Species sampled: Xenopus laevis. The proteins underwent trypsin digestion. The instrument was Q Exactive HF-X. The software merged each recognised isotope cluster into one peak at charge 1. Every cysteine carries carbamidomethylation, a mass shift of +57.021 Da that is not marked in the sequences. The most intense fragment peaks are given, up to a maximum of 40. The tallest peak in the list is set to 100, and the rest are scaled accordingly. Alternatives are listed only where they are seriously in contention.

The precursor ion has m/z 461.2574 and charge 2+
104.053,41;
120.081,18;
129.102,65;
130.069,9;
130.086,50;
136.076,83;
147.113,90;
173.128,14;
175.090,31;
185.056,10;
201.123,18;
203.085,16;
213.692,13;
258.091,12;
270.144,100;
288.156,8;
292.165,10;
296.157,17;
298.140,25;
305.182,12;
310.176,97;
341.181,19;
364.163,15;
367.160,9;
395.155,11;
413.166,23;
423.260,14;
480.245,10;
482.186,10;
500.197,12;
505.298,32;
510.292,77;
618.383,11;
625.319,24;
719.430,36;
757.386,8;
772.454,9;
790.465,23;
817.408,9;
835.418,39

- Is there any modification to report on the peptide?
  No, none to report.

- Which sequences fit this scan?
  * MATISLGTK (confidence 99%)

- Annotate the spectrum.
  147.113 (y1); 305.182 (y3); 505.298 (y5); 618.383 (y6); 719.430 (y7); 790.465 (y8); 203.085 (b2); 129.102 (y1-H2O); 130.086 (y1-NH3); 288.156 (y3-NH3); 201.123 (y4-NH3^2+); 772.454 (y8-H2O); 757.386 (b8-H2O); 175.090 (a2); 104.053 (imm. M)

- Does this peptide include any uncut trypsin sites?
  None present.